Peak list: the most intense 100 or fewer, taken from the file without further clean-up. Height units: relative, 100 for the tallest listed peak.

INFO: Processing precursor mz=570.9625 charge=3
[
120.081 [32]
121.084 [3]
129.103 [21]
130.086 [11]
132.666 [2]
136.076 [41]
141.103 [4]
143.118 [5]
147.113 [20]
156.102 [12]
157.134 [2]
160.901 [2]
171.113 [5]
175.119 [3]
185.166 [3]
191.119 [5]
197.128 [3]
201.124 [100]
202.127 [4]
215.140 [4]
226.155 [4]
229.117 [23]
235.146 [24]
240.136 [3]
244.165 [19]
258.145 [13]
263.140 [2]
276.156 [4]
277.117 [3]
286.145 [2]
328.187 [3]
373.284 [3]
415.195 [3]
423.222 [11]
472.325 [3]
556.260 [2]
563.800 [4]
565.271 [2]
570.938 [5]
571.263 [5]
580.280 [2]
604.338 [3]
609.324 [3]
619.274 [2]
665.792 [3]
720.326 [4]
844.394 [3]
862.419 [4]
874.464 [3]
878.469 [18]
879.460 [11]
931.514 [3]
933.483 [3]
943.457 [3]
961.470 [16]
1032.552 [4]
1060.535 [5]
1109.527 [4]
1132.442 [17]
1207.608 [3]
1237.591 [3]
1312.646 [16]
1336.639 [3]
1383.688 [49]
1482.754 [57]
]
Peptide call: DIVAADDRFVSVFEK (prob. 0.99)
PTMs: none; Formula: C77H119N19O25; Precursor mass error: +1.9 ppm; Protein match: Clustered mitochondria protein homolog (CLU1, A0A444RVN0); Protein positions: 513-527; Neutral mass: 1709.866 Da
Annotated peaks:
| m/z | ion |
|---|---|
| 120.081 | imm. F |
| 121.084 | imm. F M+1 |
| 129.103 | y1-H2O |
| 130.086 | y1-NH3 |
| 143.118 | int VA-CO |
| 147.113 | y1 |
| 171.113 | int VA |
| 201.124 | a2 |
| 202.127 | a2 M+1 |
| 229.117 | b2 |
| 258.145 | y2-H2O |
| 276.156 | y2 |
| 277.117 | int FE |
| 328.187 | b3 |
| 423.222 | y3 |
| 563.800 | y9 2+ |
| 609.324 | y5 |
| 1312.646 | y11 |
| 1383.688 | y12 |
| 1482.754 | y13 |

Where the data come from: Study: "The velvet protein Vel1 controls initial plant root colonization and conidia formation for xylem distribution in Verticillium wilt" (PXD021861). Sampled organism(s): Verticillium dahliae JR2. Sample details: strain: JR2; material: mycelium; medium: potato dextrose medium; time: 72 h growth; extract: GFP-Trap affinity pull-down. Proteins were cut into peptides with trypsin. The mass spectrometer used for acquisition was Q Exactive HF. Peaks come from MaxQuant's processed lists, in which most multiply charged fragments are given as 1+.